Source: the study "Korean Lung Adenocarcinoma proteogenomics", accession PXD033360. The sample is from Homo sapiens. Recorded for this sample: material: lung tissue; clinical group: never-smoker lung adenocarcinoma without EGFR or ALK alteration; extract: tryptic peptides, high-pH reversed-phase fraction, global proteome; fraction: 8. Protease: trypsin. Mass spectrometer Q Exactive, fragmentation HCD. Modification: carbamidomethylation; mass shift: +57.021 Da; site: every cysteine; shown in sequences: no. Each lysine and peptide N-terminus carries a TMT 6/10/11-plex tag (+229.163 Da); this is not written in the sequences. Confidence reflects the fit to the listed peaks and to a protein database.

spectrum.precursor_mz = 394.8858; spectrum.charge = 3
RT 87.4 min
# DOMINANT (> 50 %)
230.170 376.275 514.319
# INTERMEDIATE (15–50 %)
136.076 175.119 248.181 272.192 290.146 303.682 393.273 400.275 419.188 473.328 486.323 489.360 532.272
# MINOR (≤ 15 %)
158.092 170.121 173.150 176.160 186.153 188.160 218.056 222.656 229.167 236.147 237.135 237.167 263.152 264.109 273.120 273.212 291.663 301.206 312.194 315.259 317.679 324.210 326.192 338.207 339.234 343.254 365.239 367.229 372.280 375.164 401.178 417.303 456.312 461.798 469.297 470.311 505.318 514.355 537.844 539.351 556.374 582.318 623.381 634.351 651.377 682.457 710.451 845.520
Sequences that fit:
#1 LGNHLEDR [99%]
PTMs: only the fixed ones; Formula: C47[13C]4H84N15[15N]O16; Monoisotopic mass: 1181.6356 Da; Matched intensity: 50%; Source protein: CREB-binding protein (CREBBP, Q92793); Location: 1334-1341; Order not fixed by the main ion series: none
Ion assignments: 158.092 = y1-NH3, 175.119 = y1, 230.170 = cleaved tag, 273.120 = y2-NH3, 290.146 = y2, 315.259 = a1, 317.679 = b4-NH3^2, 326.192 = b4^2, 343.254 = b1, 372.280 = a2, 400.275 = b2, 401.178 = y3-H2O, 419.188 = y3, 486.323 = a3, 514.319 = b3, 532.272 = y4, 623.381 = a4, 634.351 = b4-NH3, 651.377 = b4